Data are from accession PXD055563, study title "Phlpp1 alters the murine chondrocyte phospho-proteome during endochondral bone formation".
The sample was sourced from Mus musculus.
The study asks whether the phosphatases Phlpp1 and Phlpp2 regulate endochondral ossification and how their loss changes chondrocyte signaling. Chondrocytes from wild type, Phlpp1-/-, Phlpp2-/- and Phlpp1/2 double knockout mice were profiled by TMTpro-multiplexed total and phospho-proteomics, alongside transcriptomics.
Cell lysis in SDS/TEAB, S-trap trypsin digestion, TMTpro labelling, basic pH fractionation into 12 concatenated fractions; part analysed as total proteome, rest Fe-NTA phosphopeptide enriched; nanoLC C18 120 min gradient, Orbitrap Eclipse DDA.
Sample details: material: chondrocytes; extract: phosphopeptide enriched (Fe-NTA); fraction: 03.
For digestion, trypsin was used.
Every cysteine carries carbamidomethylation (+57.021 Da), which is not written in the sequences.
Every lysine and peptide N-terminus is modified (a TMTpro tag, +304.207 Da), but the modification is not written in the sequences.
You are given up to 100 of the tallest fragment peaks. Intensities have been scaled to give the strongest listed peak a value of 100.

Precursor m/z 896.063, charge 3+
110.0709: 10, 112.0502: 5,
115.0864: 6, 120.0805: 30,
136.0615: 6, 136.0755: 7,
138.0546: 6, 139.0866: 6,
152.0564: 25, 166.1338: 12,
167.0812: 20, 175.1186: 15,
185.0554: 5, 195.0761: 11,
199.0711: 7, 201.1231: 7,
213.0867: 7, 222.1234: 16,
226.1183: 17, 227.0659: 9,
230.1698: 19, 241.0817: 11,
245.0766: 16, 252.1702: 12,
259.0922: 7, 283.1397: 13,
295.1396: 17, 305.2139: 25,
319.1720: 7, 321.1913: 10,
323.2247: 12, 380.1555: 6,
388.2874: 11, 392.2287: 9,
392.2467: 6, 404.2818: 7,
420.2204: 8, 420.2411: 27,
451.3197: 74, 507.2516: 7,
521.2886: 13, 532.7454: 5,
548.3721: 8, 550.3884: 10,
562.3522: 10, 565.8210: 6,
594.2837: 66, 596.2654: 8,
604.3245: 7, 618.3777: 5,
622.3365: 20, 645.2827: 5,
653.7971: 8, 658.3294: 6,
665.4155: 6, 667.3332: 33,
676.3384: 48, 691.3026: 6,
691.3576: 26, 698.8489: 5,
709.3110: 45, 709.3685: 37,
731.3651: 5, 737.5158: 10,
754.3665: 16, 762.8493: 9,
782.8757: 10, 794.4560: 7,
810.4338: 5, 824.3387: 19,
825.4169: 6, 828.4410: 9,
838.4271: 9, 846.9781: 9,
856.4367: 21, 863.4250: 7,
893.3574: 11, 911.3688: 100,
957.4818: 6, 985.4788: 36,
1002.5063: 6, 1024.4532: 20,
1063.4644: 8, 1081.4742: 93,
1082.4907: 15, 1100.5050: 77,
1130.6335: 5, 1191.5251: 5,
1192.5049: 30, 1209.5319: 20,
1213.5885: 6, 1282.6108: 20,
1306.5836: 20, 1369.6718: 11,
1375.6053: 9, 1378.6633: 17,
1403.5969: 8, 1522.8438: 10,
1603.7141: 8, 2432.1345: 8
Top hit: DTTSFEDIS(ph)PQGISDDSSTGSR
Est. probability: 99%
Mods: phosphorylation on S9; Molecular formula: C100[13C]7H170N27[15N]2O49P; Calculated mass: 2685.1615 Da; Intensity explained: 60%; Measured neutral mass: 2685.167 Da
Identified fragments: 120.0805 [imm. F]; 175.1186 [y1]; 201.1231 [int. IS]; 226.1183 [int. PQ]; 227.0659 [int. ED-H2O]; 245.0766 [int. ED]; 283.1397 [int. PQG]; 305.2139 [intact tag]; 319.1720 [y3]; 392.2467 [a1]; 420.2204 [y4]; 420.2411 [b1]; 507.2516 [y5]; 521.2886 [b2]; 594.2837 [y6]; 596.2654 [y12-H2O++]; 604.3245 [b3-H2O]; 622.3365 [b3]; 645.2827 [y13-NH3++]; 653.7971 [y13++]; 691.3026 [y7-H2O]; 691.3576 [b4-H2O]; 709.3110 [y7]; 709.3685 [b4]; 824.3387 [y8]; 828.4410 [a5]; 838.4271 [b5-H2O]; 856.4367 [b5]; 893.3574 [y9-H2O]; 911.3688 [y9]; 957.4818 [a6]; 985.4788 [b6]; 1024.4532 [y10]; 1063.4644 [y11-H2O]; 1081.4742 [y11]; 1082.4907 [b7-H2O]; 1100.5050 [b7]; 1191.5251 [y12-H2O]; 1192.5049 [y12-NH3]; 1209.5319 [y12]; 1213.5885 [b8]; 1282.6108 [b9-H3PO4]; 1306.5836 [y13]; 1375.6053 [y14-H3PO4]; 1603.7141 [y16-H3PO4]